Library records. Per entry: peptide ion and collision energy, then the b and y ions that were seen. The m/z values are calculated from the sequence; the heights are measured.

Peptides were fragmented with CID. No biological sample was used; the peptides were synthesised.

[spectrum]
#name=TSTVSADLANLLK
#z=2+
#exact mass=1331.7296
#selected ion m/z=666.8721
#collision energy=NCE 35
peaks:
189.087|2(b2)  260.197|45(y2)  290.135|24(b3)  336.226|14(y6²⁺)  373.281|39(y3)  389.203|84(b4)  393.740|4(y7²⁺)  429.258|1(y8²⁺)
472.774|8(y9²⁺)  476.235|36(b5)  487.324|161(y4)  522.308|25(y10²⁺)  547.272|33(b6)  558.361|135(y5)  572.832|67(y11²⁺)  616.348|28(y12²⁺)
671.445|31(y6)  775.383|37(b8)  786.472|282(y7)  846.420|57(b9)  857.509|372(y8)  944.541|999(y9)  960.463|27(b10)  1043.609|346(y10)
1073.547|58(b11)  1144.657|90(y11)  1186.631|70(b12)  1231.689|2(y12)

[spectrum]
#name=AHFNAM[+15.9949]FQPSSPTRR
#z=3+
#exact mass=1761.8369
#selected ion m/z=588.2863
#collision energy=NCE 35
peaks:
166.114|1(y2²⁺)  175.119|5(y1)  209.103|112(b2)  265.164|1(y4²⁺)  271.130|1(b5²⁺)  308.680|3(y5²⁺)  331.220|3(y2)  344.647|2(b6²⁺)
352.196|3(y6²⁺)  356.172|49(b3)  400.722|23(y7²⁺)  418.181|5(b7²⁺)  432.268|4(y3)  464.752|8(y8²⁺)  470.215|10(b4)  482.211|10(b8²⁺)
529.320|7(y4)  530.737|22(b9²⁺)  538.286|21(y9²⁺)  541.252|15(b5)  574.253|6(b10²⁺)  611.803|22(y10²⁺)  616.353|5(y5)  617.769|3(b11²⁺)
647.322|36(y11²⁺)  666.296|1(b12²⁺)  688.287|17(b6)  703.385|7(y6)  704.344|215(y12²⁺)  716.819|6(b13²⁺)  777.878|999(y13²⁺)  794.870|16(b14²⁺)
800.437|17(y7)  835.356|10(b7)  846.407|4(y14²⁺)  928.496|2(y8)  963.414|9(b8)  1060.467|3(b9)  1147.499|1(b10)  1234.531|1(b11)

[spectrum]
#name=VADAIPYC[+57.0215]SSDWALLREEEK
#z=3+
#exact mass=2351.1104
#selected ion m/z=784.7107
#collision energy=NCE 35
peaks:
276.155|10(y2)  286.140|182(b3)  345.674|2(y5²⁺)  357.177|329(b4)  402.217|1(y6²⁺)  405.198|2(y3)  458.759|1(y7²⁺)  470.261|999(b5)
567.314|12(b6)  587.317|13(y9²⁺)  644.830|27(y10²⁺)  688.346|6(y11²⁺)  690.342|13(y5)  730.377|14(b7)  731.862|61(y12²⁺)  803.426|18(y6)
811.878|32(y13²⁺)  890.408|18(b8)  893.409|106(y14²⁺)  909.946|2(b16²⁺)  916.510|14(y7)  974.467|6(b17²⁺)  977.440|4(b9)  987.547|1(y8)
1064.472|88(b10)  1091.510|888(y18²⁺)  1127.028|75(y19²⁺)  1173.626|35(y9)  1288.653|18(y10)  1365.578|2(b12)  1549.699|3(b14)  1662.783|1(b15)

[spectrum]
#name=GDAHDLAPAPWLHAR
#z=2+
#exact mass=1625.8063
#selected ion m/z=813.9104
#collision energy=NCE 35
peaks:
244.093|1(b3)  246.156|4(y2)  381.152|15(b4)  383.215|18(y3)  389.180|1(b8²⁺)  473.225|3(b10²⁺)  474.264|4(y8²⁺)  496.179|96(b5)
496.299|96(y4)  566.265|3(b11²⁺)  566.325|3(y10²⁺)  609.263|137(b6)  622.807|1(b12²⁺)  623.838|9(y11²⁺)  680.300|517(b7)  682.378|9(y5)
692.368|43(y12²⁺)  726.855|3(b14²⁺)  727.886|327(y13²⁺)  777.353|19(b8)  779.431|126(y6)  785.400|6(y14²⁺)  848.390|61(b9)  850.468|23(y7)
945.442|5(b10)  947.521|999(y8)  1018.558|309(y9)  1131.522|175(b11)  1131.642|175(y10)  1244.606|30(b12)  1246.669|85(y11)  1381.665|20(b13)
1383.728|1(y12)  1452.702|22(b14)  1454.765|1(y13)

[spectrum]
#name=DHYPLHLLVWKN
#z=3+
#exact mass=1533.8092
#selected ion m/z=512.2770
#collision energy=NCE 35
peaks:
253.093|410(b2)  257.108|2(b4²⁺)  261.156|74(y2)  330.197|4(y5²⁺)  382.180|999(b6²⁺)  386.739|34(y6²⁺)  416.156|270(b3)  438.722|960(b7²⁺)
447.235|253(y3)  455.269|71(y7²⁺)  495.264|430(b8²⁺)  513.209|2(b4)  544.798|501(b9²⁺)  546.303|382(y4)  560.337|212(y9²⁺)  626.293|271(b5)
637.838|247(b10²⁺)  641.869|559(y10²⁺)  659.388|484(y5)  701.885|208(b11²⁺)  710.398|7(y11²⁺)  763.352|143(b6)  772.472|282(y6)  876.436|24(b7)
909.531|31(y7)  989.520|29(b8)  1022.615|39(y8)  1088.589|90(b9)  1119.667|1(y9)  1274.668|16(b10)

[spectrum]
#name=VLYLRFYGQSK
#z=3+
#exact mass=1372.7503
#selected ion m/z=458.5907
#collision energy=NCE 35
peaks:
147.113|1(y1)  213.160|75(b2)  234.145|1(y2)  291.648|1(y5²⁺)  323.208|3(b5²⁺)  362.203|1(y3)  365.182|2(y6²⁺)  376.223|7(b3)
396.742|3(b6²⁺)  419.225|7(y4)  443.233|9(y7²⁺)  478.274|3(b7²⁺)  489.307|1(b4)  499.775|45(y8²⁺)  581.306|999(y9²⁺)  614.330|1(b10²⁺)
637.848|96(y10²⁺)  645.408|1(b5)  729.357|4(y6)  792.477|1(b6)  955.540|1(b7)

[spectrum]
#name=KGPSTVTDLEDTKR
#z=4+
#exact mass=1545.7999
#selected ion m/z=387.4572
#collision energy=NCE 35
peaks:
142.092|1(b3²⁺)  152.111|1(y2²⁺)  175.119|29(y1)  186.124|7(b2)  202.634|185(y3²⁺)  236.132|8(b5²⁺)  260.148|15(y4²⁺)  283.176|4(b3)
285.666|165(b6²⁺)  292.819|14(y7³⁺)  303.214|12(y2)  324.669|13(y5²⁺)  326.501|347(y8³⁺)  336.190|120(b7²⁺)  359.524|164(y9³⁺)  370.208|110(b4)
381.211|34(y6²⁺)  393.207|11(y10³⁺)  393.703|11(b8²⁺)  404.262|7(y3)  422.217|3(y11³⁺)  438.725|288(y7²⁺)  450.245|15(b9²⁺)  454.568|25(y12³⁺)
458.237|9(b13³⁺)  471.256|173(b5)  473.576|104(y13³⁺)  489.249|999(y8²⁺)  519.289|9(y4)  538.783|69(y9²⁺)  570.325|99(b6)  572.280|16(b11²⁺)
589.307|8(y10²⁺)  622.804|1(b12²⁺)  648.331|2(y5)  671.372|3(b7)  681.349|1(y12²⁺)  686.851|1(b13²⁺)  761.415|1(y6)  786.399|1(b8)

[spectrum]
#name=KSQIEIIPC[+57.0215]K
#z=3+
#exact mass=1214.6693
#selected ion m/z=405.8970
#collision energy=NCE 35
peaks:
147.113|46(y1)  154.075|2(y2²⁺)  202.602|138(y3²⁺)  216.134|15(b2)  229.142|27(b4²⁺)  259.144|240(y4²⁺)  293.663|337(b5²⁺)  307.143|200(y2)
315.686|222(y5²⁺)  344.193|39(b3)  350.205|359(b6²⁺)  380.207|39(y6²⁺)  404.196|1(y3)  455.274|9(b8²⁺)  457.277|177(b4)  517.280|281(y4)
535.289|41(b9²⁺)  544.294|58(y9²⁺)  586.320|338(b5)  630.364|313(y5)  699.404|999(b6)  759.407|16(y6)  812.488|51(b7)

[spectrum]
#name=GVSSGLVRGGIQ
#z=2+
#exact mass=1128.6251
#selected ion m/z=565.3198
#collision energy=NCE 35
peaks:
244.129|121(b3)  260.160|144(y2)  315.190|15(y6²⁺)  317.182|48(y3)  331.161|42(b4)  371.732|41(y7²⁺)  374.203|276(y4)  378.722|10(b8²⁺)
388.183|86(b5)  400.243|53(y8²⁺)  407.233|15(b9²⁺)  435.743|77(b10²⁺)  487.275|903(y10²⁺)  492.285|473(b11²⁺)  501.267|455(b6)  530.305|780(y5)
600.335|367(b7)  629.373|864(y6)  742.457|233(y7)  756.436|534(b8)  799.478|324(y8)  813.458|55(b9)  870.479|236(b10)  886.510|204(y9)
973.543|194(y10)  983.563|999(b11)

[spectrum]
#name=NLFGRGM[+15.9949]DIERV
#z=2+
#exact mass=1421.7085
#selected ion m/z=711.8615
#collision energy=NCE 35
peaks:
228.134|11(b2)  274.187|106(y2)  323.177|3(b6²⁺)  375.203|33(b3)  396.695|2(b7²⁺)  403.230|25(y3)  418.203|23(y7²⁺)  432.224|3(b4)
454.208|12(b8²⁺)  496.253|13(y8²⁺)  510.750|4(b9²⁺)  516.314|999(y4)  575.271|2(b10²⁺)  588.325|67(b5)  598.298|16(y10²⁺)  631.341|246(y5)
653.322|292(b11²⁺)  654.840|51(y11²⁺)  778.376|3(y6)  792.382|11(b7)  835.398|59(y7)  907.409|550(b8)  991.499|1(y8)  1020.493|22(b9)
1048.520|4(y9)  1149.536|95(b10)  1305.637|1(b11)

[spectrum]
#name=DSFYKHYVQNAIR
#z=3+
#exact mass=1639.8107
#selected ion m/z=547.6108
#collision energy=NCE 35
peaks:
175.119|112(y1)  180.124|2(y3²⁺)  203.066|48(b2)  237.145|5(y4²⁺)  288.203|66(y2)  301.174|56(y5²⁺)  321.150|4(b5²⁺)  350.135|49(b3)
359.240|116(y3)  389.680|40(b6²⁺)  432.240|58(y7²⁺)  471.211|180(b7²⁺)  473.283|436(y4)  500.770|228(y8²⁺)  513.198|91(b4)  520.745|191(b8²⁺)
564.817|273(y9²⁺)  584.775|196(b9²⁺)  601.342|999(y5)  641.293|74(b5)  641.796|74(b10²⁺)  646.349|858(y10²⁺)  677.315|63(b11²⁺)  700.410|345(y6)
719.883|765(y11²⁺)  733.857|74(b12²⁺)  763.399|43(y12²⁺)  778.352|88(b6)  863.473|145(y7)  941.415|57(b7)  1000.532|91(y8)  1040.484|27(b8)
1128.627|3(y9)  1168.542|4(b9)  1282.585|1(b10)  1353.622|1(b11)